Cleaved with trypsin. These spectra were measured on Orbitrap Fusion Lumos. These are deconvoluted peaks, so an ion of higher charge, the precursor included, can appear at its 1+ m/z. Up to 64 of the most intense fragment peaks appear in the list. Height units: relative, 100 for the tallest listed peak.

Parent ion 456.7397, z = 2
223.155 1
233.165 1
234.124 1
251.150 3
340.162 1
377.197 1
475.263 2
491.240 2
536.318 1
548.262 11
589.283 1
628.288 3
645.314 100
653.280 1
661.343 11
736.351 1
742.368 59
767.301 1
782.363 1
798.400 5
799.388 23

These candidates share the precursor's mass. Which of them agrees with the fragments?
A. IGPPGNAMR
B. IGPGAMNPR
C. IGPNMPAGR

Answer: A
b and y ions that find a matching peak: 6 for A, 3 for B and 3 for C.

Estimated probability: 0.99
Marked peaks:
- 377.20: y3
- 491.24: y4
- 548.26: y5
- 645.31: y6
- 742.37: y7
- 799.39: y8
- 628.29: y6-NH3
- 782.36: y8-NH3
- 340.16: int. PGNA